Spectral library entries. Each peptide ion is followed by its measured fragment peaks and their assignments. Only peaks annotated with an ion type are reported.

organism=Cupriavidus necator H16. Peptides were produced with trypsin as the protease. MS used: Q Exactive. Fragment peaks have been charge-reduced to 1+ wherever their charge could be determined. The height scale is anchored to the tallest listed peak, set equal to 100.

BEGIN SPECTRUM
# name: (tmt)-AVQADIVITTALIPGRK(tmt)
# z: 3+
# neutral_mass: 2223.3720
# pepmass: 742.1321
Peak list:
(101.072, 3.0) "imm(Q)" / (230.172, 25.9) "tag ion" / (273.214, 4.7) "a1" / (301.209, 11.7) "b1" / (372.283, 2.7) "a2"
(376.277, 18.5) "y1" / (528.337, 8.4) "b3" / (599.372, 2.9) "b4" / (669.427, 17.7) "y4-NH3" / (686.454, 21.1) "y4"
(714.401, 30.4) "b5" / (799.545, 12.7) "y5" / (827.485, 25.2) "b6" / (912.622, 5.1) "y6" / (926.554, 26.0) "b7"
(983.657, 5.1) "y7" / (1039.640, 8.7) "b8" / (1084.707, 8.9) "y8" / (1185.756, 15.7) "y9" / (1223.724, 2.5) "b10-H2O"
(1294.760, 4.6) "b11-H2O" / (1298.840, 12.3) "y10" / (1397.904, 8.7) "y11" / (1510.994, 5.0) "y12" / (1626.017, 2.6) "y13"
(1697.057, 3.0) "y14" / (1924.184, 2.7) "y16" / (2224.387, 100.0) "p"
END SPECTRUM
Estimated probability: 99%